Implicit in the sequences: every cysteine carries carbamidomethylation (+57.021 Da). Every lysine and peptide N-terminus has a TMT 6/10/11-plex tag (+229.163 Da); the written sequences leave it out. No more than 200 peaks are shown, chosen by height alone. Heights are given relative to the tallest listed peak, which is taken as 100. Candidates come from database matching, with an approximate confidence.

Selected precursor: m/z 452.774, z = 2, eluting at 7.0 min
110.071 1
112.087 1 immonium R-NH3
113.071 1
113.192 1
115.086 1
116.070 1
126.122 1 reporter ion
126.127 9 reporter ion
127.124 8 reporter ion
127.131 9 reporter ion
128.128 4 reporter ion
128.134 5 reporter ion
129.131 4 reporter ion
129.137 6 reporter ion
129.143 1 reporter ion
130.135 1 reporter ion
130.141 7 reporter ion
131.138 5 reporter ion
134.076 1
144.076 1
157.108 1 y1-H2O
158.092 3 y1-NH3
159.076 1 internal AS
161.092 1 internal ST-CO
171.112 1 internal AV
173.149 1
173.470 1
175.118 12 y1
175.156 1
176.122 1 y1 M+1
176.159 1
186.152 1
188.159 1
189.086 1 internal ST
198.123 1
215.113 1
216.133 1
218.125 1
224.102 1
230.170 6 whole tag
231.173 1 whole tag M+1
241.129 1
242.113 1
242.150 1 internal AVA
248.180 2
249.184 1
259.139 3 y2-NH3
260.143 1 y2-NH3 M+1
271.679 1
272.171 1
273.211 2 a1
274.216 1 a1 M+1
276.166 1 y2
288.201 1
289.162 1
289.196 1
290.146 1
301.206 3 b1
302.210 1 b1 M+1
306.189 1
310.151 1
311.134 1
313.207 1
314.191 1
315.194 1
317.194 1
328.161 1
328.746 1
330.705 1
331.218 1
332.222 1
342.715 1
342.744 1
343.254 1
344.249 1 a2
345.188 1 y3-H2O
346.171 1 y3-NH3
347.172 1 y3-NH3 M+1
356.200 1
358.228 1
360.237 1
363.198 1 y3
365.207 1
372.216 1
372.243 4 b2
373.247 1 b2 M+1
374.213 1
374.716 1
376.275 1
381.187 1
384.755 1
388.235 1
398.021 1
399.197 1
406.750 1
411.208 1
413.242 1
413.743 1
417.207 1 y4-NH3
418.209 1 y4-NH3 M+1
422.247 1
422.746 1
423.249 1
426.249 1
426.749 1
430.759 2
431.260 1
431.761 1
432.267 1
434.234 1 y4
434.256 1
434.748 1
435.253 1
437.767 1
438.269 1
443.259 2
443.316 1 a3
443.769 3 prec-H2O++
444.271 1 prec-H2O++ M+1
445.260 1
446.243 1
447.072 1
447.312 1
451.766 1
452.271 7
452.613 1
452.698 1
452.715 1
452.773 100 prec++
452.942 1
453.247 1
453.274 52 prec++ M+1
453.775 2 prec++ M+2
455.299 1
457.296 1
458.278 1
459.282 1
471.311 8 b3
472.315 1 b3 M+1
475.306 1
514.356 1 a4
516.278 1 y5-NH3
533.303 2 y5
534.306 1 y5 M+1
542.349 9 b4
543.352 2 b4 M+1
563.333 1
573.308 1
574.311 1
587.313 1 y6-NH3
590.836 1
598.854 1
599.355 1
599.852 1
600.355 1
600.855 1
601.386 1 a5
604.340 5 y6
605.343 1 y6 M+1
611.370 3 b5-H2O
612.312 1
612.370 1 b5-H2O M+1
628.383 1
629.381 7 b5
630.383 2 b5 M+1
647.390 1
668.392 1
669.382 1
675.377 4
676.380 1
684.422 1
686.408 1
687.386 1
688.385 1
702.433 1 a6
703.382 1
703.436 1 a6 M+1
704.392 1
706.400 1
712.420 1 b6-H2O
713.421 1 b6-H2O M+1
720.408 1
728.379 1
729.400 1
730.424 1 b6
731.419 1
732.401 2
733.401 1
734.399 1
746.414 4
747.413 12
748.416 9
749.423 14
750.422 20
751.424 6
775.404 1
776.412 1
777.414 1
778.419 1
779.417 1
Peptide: AAVASTR, probability 99%
Molecular formula: C35[13C]4H70N11[15N]O12; Monoisotopic mass: 903.5341 Da; Explained intensity: 70%; Backbone bonds with an ion: 6 of 6; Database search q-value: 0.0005; Protein match: Putative bifunctional purine biosynthetic protein (CTHT_0070180, G0SHI9); Residues the ladder does not order: none

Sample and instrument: The sample analysed here came from Thermochaetoides thermophila. The sample: strain: CGMCC 3.17990; material: mycelium; medium: CCM medium; time: 3 days growth; temperature: 30, 50 and 55 °C mixed in one TMT set; fraction: 12. Proteolytic enzyme: trypsin. The instrument was Q Exactive Plus, and the fragmentation method was HCD.